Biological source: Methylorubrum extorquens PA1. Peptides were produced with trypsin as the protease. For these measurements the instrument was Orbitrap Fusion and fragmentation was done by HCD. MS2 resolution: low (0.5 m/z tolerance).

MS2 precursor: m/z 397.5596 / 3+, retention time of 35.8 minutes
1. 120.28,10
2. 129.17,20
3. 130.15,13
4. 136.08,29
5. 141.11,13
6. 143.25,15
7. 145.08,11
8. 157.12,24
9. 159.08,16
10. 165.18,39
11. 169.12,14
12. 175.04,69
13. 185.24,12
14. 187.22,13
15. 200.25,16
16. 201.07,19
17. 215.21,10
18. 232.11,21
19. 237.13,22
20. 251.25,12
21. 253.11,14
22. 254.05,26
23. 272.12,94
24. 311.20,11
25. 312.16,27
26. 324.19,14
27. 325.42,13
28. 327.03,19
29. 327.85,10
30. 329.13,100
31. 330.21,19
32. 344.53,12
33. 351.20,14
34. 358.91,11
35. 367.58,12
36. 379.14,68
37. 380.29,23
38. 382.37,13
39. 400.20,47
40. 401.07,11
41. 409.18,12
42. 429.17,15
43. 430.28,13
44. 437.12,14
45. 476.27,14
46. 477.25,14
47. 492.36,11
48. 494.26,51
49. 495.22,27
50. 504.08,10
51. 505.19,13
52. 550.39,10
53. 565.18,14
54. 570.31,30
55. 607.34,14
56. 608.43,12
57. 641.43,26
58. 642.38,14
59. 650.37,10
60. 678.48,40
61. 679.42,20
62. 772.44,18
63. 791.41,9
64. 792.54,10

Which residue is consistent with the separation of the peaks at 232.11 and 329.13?
gap=97.02; residue=proline (P); residue mass=97.05

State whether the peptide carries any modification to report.
Nope.

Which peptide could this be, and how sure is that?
{"LADHLAGIAPGR": "very high, 99%"}

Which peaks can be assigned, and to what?
175.04,y1
232.11,y2
329.13,y3
165.18,y3²⁺
400.20,y4
570.31,y6
641.43,y7
437.12,b4
791.41,b8
272.12,a3
409.18,a4
157.12,a2 or y1-H2O
311.20,b6²⁺ or y3-H2O
401.07,y4 isotope
642.38,y7 isotope

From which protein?
Decarboxylase, Thiamine pyrophosphate-requiring (TK0001_3364, A0A2N9ARM2), residues 241 to 252 (other genes whose proteins hold it: 1).